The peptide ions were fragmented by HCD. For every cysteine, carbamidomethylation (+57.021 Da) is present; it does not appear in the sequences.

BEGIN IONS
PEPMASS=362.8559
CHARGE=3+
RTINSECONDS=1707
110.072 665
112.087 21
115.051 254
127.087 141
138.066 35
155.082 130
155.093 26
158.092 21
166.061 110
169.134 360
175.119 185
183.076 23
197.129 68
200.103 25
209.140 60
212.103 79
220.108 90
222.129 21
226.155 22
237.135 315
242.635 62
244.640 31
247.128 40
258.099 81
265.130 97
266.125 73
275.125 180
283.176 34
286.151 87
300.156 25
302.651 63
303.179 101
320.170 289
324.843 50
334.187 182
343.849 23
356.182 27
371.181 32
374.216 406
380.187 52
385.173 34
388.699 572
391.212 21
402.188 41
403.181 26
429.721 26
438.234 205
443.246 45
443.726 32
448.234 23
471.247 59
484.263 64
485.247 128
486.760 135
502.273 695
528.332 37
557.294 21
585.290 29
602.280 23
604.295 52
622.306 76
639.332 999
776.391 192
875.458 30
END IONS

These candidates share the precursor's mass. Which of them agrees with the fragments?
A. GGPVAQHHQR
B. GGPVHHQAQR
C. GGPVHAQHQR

GGPVHHQAQR, labeled B. b and y ions with a match: 9 for A, 15 for B and 12 for C.

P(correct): 99%
Peak annotations: immonium H 110.072, immonium R-NH3 112.087, b2 115.051, int GP-CO 127.087, int GP 155.082, y1-NH3 158.092, int PV-CO 169.134, y1 175.119, int PV 197.129, int QA 200.103, int VH-CO 209.140, b3 212.103, int VH 237.135, int HH-CO 247.128, int HQ 266.125, int HH 275.125, y2-NH3 286.151, y2 303.179, y5^2 320.170, y8^3 324.843, int PVH 334.187, y9^3 343.849, y3 374.216, y6-NH3^2 380.187, y6^2 388.699, int GPVH 391.212, int HHQ 403.181, y7-NH3^2 429.721, y7^2 438.234, b5 448.234, int PVHH 471.247, y4-H2O 484.263, y4-NH3 485.247, y8^2 486.760, y4 502.273, a6 557.294, b6 585.290, y5-NH3 622.306, y5 639.332, y6 776.391, y7 875.458